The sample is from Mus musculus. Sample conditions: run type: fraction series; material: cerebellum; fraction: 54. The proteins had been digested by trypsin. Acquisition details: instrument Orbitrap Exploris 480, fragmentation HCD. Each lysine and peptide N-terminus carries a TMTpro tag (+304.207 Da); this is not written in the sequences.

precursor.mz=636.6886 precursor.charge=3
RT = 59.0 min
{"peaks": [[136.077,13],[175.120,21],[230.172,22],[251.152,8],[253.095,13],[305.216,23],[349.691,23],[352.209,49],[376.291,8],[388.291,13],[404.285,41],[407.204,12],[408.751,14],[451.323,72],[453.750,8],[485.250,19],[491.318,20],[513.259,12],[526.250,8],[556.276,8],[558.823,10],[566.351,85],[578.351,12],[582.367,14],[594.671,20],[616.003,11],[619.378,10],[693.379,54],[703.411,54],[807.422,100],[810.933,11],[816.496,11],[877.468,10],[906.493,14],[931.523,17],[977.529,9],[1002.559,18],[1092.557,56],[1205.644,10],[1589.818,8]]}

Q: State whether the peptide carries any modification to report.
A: No, there is none to report.

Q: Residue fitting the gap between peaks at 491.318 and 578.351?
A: It works out to 87.033, which fits serine (S) (residue mass 87.032).

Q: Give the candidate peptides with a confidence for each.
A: VSSDNVADLHDK
Assignment confidence: near certain, 99%

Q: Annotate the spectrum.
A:
m/z 251.152: int. LH
m/z 253.095: int. HD
m/z 305.216: cleaved tag
m/z 352.209: y3^2+
m/z 376.291: a1
m/z 404.285: b1
m/z 408.751: y4^2+
m/z 451.323: y1
m/z 491.318: b2
m/z 566.351: y2
m/z 578.351: b3
m/z 693.379: b4
m/z 703.411: y3
m/z 807.422: b5
m/z 816.496: y4
m/z 906.493: b6
m/z 931.523: y5
m/z 977.529: b7
m/z 1002.559: y6
m/z 1092.557: b8
m/z 1205.644: b9

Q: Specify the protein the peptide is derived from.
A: Proteasome subunit beta type-5 (Psmb5, O55234), residues 246 to 257.

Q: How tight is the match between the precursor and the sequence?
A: The error is +10.2 ppm relative to the theoretical m/z of 636.6821.

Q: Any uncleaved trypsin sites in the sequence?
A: None present.

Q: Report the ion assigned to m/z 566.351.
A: It is y2 at m/z 566.351: the last 2 residues (DK), charge 1+.